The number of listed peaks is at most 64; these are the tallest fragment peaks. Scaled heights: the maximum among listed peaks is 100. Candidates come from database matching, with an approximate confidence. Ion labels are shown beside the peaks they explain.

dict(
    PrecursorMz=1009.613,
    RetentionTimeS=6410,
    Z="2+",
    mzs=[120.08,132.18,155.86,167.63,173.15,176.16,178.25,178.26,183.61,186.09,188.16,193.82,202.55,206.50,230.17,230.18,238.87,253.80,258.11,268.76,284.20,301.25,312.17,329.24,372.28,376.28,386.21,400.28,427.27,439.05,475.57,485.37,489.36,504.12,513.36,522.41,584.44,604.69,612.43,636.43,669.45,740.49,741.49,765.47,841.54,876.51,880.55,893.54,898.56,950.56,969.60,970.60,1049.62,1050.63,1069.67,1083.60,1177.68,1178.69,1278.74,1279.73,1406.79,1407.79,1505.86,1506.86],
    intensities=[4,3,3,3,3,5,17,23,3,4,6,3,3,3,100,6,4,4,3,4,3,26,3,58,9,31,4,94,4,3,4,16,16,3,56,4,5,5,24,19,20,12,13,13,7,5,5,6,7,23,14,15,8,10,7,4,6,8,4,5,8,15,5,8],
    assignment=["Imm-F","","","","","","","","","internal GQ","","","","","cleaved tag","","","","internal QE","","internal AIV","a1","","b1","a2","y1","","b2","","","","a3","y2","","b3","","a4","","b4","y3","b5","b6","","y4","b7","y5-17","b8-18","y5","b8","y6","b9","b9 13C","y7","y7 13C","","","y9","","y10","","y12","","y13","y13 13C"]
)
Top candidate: (tmt)-VAIVGATGAVGQEFLK(tmt)
Probability: 99%
Modifications: a TMT 6/10/11-plex tag on the N-terminus and a TMT 6/10/11-plex tag on K16; Theoretical neutral mass: 2017.1978 Da; Matched intensity: 79%; Bonds covered: 15 of 15; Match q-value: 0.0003; Protein match: Aspartate-semialdehyde dehydrogenase (asd, B8FQZ0); Species: Desulfitobacterium hafniense; Observed mass: 2017.211 Da; Specificity: one end was not made by the enzyme

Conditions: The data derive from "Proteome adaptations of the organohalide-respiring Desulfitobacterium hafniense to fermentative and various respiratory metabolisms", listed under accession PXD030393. Origin (species): Desulfitobacterium hafniense DCB-2. Proteolysis: trypsin. Data were collected with HCD fragmentation on Orbitrap Fusion Lumos.